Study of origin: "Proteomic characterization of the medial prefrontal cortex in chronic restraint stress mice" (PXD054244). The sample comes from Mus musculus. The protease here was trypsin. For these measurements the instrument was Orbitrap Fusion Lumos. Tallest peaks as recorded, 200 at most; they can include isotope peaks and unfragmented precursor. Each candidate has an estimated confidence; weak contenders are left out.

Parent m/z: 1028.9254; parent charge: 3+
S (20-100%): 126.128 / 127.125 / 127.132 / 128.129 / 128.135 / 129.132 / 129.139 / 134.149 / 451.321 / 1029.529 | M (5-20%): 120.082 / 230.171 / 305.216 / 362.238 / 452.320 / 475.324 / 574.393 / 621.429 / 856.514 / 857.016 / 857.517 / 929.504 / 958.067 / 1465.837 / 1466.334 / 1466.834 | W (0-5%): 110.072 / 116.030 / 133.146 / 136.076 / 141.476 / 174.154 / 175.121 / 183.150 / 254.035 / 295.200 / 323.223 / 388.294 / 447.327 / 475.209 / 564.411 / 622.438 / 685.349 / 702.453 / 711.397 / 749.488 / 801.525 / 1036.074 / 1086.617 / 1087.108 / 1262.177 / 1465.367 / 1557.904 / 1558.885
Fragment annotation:
* 451.321 = y1
* 564.411 = y2
* 621.429 = y3
* 749.488 = y4
* 362.238 = b1
* 475.324 = b2
* 574.393 = b3
* 702.453 = b5
* 801.525 = b6
* 856.514 = b15++
* 1036.074 = b19-NH3++
* 447.327 = a2
* 120.082 = imm. F
* 305.216 = tag ion
* 126.128 = reporter ion
* 127.125 = reporter ion
* 127.132 = reporter ion
* 128.129 = reporter ion
* 128.135 = reporter ion
* 129.132 = reporter ion
* 129.139 = reporter ion
* 133.146 = reporter ion
* 134.149 = reporter ion
* 452.320 = y1 isotope
* 857.016 = b15++ isotope
* 857.517 = b15++ 2nd isotope
Proposed peptide: (tmtpro)-GLVGAVTRPTGGIIDMASSTFQGIK(tmtpro)
P(correct): 90%
Also possible: none found
Precursor mass error: +7.9 ppm
Matched intensity: 78%
Protein match: Intermembrane lipid transfer protein VPS13A (Vps13a, Q5H8C4)
Protein positions: 2993-3017
Protein's organism: Mus musculus
Stretches of unproven order: G4-A5, T7-D15, M16-F21